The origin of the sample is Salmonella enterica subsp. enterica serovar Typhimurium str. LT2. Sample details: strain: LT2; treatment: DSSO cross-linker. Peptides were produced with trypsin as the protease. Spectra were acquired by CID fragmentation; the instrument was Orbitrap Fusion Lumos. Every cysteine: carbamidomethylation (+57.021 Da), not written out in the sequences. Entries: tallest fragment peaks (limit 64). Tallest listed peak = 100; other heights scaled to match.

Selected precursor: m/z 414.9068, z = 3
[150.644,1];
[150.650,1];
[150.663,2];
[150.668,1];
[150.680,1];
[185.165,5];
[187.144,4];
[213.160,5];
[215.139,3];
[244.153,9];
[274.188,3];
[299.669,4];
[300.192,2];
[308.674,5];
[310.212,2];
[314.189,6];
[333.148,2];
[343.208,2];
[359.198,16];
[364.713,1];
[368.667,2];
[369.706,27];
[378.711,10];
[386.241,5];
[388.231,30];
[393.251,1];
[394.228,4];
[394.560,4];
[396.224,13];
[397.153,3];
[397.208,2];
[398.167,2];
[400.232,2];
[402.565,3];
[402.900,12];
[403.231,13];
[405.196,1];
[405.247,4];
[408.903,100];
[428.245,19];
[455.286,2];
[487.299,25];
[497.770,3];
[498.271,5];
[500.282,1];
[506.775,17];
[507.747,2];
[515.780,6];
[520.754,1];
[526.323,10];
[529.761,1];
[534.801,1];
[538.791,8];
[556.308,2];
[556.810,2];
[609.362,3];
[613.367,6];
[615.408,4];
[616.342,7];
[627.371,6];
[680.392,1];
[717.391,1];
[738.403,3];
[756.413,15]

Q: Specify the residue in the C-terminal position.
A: Arginine, written R.

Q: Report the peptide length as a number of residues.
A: 11 residues.

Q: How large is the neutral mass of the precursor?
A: 1241.699 Da, i.e. (m/z − 1.00728) × 3.

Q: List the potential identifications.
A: LVELATEVNVR, 0.99

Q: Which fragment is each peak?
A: a2 185.165, b2 213.160, y4²⁺ 244.153, y2 274.188, y5-H2O²⁺ 299.669, y5²⁺ 308.674, y6²⁺ 359.198, y3 388.231, precursor-H2O³⁺ 408.903, b4 455.286, y4 487.299, y9-H2O²⁺ 506.775, y9²⁺ 515.780, b5 526.323, y10-H2O²⁺ 556.308, y10-H2O²⁺ iso1 556.810, b6-H2O 609.362, y5 616.342, b6 627.371, y6 717.391, b7-H2O 738.403, b7 756.413

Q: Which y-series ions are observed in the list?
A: y2, y3, y4, y5, y6 and y9.

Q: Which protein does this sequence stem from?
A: Corrinoid adenosyltransferase PduO (pduO, Q8ZNR5, Salmonella typhimurium), residues 136 to 146; number of other genes with the same peptide: 11.